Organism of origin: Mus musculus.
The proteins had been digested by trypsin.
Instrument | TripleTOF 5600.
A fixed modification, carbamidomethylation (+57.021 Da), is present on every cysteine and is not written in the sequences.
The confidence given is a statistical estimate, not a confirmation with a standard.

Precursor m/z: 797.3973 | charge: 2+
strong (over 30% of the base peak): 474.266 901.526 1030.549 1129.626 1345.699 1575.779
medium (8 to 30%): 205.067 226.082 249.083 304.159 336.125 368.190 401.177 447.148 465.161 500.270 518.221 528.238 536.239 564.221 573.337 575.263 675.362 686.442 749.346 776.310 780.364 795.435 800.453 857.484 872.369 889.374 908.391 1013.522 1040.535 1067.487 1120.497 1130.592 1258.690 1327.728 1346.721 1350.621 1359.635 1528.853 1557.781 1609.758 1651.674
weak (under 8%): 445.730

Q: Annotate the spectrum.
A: [(304.16, "y2"), (474.27, "y4"), (573.34, "y5"), (800.45, "y7"), (901.53, "y8"), (1030.55, "y9"), (1129.63, "y10"), (1345.70, "y12"), (336.13, "b3"), (465.16, "b4"), (1120.50, "b10"), (1013.52, "y9-NH3"), (447.15, "b4-H2O"), (776.31, "b7-H2O")]

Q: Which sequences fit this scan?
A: M[Oxidation]TSEVETNIVAVER, very high

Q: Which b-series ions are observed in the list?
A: b3, b4 and b10.

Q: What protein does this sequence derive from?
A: ATP-binding cassette sub-family C member 2 (Abcc2, Q8VI47), residues 1256 to 1269 (not unique: other genes encoding it, 1).

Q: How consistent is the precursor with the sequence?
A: theoretical_mz=797.3931; error=+5.3 ppm.

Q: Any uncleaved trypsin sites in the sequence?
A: It has none.